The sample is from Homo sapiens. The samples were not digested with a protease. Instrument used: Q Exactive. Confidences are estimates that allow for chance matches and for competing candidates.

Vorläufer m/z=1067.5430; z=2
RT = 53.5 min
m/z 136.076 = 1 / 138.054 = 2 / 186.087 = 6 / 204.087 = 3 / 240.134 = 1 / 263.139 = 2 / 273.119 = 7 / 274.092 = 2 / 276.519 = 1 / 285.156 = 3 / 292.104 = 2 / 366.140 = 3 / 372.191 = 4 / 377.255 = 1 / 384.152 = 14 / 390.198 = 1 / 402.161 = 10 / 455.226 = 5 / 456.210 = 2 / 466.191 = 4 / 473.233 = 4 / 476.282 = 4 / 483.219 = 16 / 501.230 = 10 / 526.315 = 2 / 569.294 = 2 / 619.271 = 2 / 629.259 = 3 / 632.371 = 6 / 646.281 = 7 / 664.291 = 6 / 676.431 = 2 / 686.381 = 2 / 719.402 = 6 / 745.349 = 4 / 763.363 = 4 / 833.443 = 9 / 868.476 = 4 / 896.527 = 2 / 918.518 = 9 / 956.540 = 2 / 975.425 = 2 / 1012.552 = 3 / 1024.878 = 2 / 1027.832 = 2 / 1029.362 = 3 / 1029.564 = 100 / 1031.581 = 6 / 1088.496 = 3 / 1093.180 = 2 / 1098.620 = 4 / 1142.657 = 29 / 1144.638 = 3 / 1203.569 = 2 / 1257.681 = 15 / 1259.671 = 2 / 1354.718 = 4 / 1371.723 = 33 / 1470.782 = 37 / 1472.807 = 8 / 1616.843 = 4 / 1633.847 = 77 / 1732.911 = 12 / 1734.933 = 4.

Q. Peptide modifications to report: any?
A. The answer is no.

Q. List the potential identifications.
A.
- ESGQVYVNDLPVNSGVTRIS [near certain, 99%]

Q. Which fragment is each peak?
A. y(4) = 476.282, y(6) = 632.371, y(7) = 719.402, y(8) = 833.443, y(10) = 1029.564, y(11) = 1142.657, y(12) = 1257.681, y(13) = 1371.723, y(14) = 1470.782, y(15) = 1633.847, y(16) = 1732.911, b(4) = 402.161, b(5) = 501.230, b(6) = 664.291, b(7) = 763.363, y(10)-NH3 = 1012.552, y(15)-NH3 = 1616.843, b(4)-H2O = 384.152, b(5)-H2O = 483.219, b(6)-H2O = 646.281, b(7)-H2O = 745.349, b(10)-NH3 = 1088.496, a(5) = 473.233, int(GQ) = 186.087, int(VY) = 263.139, int(SGQ) = 273.119, int(GQV) = 285.156, int(PVNSG) = 455.226, immonium Y = 136.076

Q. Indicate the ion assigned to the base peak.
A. m/z 1029.564 = y(10); the last 10 residues (PVNSGVTRIS), charge 1+.

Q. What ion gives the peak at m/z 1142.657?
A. Assignment for m/z 1142.657: y(11), i.e. the last 11 residues (LPVNSGVTRIS), charge 1+.